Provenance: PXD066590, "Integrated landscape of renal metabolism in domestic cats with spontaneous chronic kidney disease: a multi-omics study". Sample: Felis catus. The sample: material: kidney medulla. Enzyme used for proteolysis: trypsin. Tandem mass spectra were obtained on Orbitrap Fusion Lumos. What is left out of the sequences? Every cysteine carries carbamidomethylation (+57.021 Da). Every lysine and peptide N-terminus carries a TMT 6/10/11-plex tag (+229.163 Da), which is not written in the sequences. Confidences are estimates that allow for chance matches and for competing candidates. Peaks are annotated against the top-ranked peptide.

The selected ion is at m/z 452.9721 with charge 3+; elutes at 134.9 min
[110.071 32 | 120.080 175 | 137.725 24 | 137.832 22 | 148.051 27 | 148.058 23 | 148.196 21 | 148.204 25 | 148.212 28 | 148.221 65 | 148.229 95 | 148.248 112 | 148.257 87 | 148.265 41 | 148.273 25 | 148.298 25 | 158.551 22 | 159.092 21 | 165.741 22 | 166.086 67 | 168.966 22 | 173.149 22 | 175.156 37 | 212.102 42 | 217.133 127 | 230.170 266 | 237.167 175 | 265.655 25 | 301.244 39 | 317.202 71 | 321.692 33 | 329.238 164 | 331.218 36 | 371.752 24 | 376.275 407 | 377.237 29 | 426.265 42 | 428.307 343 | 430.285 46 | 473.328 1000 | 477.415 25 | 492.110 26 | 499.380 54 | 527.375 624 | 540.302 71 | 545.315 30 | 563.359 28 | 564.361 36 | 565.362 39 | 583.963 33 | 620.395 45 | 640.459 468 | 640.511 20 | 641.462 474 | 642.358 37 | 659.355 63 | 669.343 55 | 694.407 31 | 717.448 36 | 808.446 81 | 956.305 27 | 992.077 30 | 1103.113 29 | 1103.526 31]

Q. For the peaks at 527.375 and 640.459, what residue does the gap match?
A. Subtraction gives 113.084, which matches the residue mass of leucine or isoleucine (L/I) (113.084).

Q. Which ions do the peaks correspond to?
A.
120.080 immonium F
230.170 cleaved tag
237.167 y2^2
301.244 a1
329.238 b1
376.275 y1
428.307 b2
473.328 y2
499.380 a3
527.375 b3
620.395 y3
640.459 b4
717.448 y4

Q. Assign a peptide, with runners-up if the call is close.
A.
  VVVLPFPK	0.99

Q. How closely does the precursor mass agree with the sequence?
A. By calculation the m/z is 452.9722, which means an error of -0.1 ppm.

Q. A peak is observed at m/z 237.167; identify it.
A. The peak at m/z 237.167 is assigned to y2^2, which represents the last 2 residues (PK), charge 2+.

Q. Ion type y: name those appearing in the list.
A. y1, y2, y3 and y4.